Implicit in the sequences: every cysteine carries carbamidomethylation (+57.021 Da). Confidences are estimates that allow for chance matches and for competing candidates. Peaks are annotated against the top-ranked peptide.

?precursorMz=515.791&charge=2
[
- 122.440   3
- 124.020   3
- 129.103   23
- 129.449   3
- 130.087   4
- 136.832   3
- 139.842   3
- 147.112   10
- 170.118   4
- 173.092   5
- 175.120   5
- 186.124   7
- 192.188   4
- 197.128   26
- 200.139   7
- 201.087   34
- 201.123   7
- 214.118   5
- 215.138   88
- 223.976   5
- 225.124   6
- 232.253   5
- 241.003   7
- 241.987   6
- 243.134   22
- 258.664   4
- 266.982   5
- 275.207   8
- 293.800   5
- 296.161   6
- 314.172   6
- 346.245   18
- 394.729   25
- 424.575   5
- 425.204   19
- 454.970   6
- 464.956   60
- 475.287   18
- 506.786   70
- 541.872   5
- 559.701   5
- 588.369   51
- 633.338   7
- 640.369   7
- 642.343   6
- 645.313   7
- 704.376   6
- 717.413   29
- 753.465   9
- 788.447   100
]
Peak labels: y(1) +K at 147.112, y(2) +K at 275.207, y(3) +A at 346.245, y(4) +E at 475.287, y(5) +L at 588.369, y(6) +E at 717.413, y(7) +A at 788.447, y(7)(2+) at 394.729, b(2) +EL at 243.134, b(3) +A at 314.172, y(1)-H2O at 129.103, y(1)-NH3 at 130.087, b(2)-H2O at 225.124, b(3)-H2O at 296.161, b(4)-H2O at 425.204, a(2) at 215.138, precursor-H2O(2+) at 506.786, internal AE-CO at 173.092, internal AK at 200.139, internal AE at 201.087
Peptide: ELAELEAKK
Posterior probability: 99%
Calculated mass: 1029.5706 Da
Matched intensity: 70%
Bonds covered: 7 of 8
Protein match: STING ER exit protein (STEEP1, Q9H5V9)
Location: 201-209
Precursor neutral mass: 1029.567 Da
Residues the ladder does not order: E1-L2

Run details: Sample from Homo sapiens. Note that fragmentation was by HCD.